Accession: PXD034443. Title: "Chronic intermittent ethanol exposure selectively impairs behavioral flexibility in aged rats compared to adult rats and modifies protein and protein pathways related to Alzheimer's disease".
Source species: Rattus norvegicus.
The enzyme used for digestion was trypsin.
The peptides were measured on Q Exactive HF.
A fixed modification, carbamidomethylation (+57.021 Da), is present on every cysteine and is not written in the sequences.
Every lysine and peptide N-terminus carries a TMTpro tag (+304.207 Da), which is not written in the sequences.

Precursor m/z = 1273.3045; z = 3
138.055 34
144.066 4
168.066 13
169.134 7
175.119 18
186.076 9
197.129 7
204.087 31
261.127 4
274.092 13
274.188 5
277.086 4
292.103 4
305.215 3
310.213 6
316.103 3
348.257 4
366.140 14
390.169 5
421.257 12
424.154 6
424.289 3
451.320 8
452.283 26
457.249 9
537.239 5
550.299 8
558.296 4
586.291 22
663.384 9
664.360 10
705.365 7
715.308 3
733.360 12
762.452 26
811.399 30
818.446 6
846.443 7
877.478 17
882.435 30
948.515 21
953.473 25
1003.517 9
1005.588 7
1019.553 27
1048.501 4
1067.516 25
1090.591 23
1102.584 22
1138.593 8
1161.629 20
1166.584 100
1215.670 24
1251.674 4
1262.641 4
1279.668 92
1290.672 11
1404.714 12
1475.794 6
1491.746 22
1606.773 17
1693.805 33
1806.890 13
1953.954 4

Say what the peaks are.
175.119 [y1]; 274.188 [y2]; 421.257 [y3]; 550.299 [y4]; 663.384 [y5]; 762.452 [y6]; 877.478 [y7]; 948.515 [y8]; 1019.553 [y9]; 1090.591 [y10]; 1161.629 [y11]; 1290.672 [y12]; 1404.714 [y13]; 1491.746 [y14]; 1606.773 [y15]; 1693.805 [y16]; 1806.890 [y17]; 1953.954 [y18]; 452.283 [b1]; 664.360 [b3]; 811.399 [b4]; 882.435 [b5]; 953.473 [b6]; 1067.516 [b7]; 1166.584 [b8]; 1279.668 [b9]; 1475.794 [b11]; 1003.517 [b7-CH4SO]; 1102.584 [b8-CH4SO]; 1215.670 [b9-CH4SO]; 1262.641 [b9-NH3]; 424.289 [a1]; 1138.593 [a8]; 1251.674 [a9]; 169.134 [int. PV-CO]; 197.129 [int. PV]; 261.127 [int. LM[Oxidation]]; 277.086 [int. M[Oxidation]E]; 310.213 [int. VIP]; 390.169 [int. LM[Oxidation]E]; 424.154 [int. M[Oxidation]EF]; 457.249 [int. PVLM[Oxidation]]; 537.239 [int. LM[Oxidation]EF]; 586.291 [int. PVLM[Oxidation]E]; 733.360 [int. PVLM[Oxidation]EF]; 305.215 [whole tag]

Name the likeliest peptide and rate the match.
1. FPDM[Oxidation]AANVIPVLM[Oxidation]EFLSDSNEAAAADVLEFVR - high

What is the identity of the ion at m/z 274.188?
The ion y2 accounts for m/z 274.188: the last 2 residues (VR), charge 1+.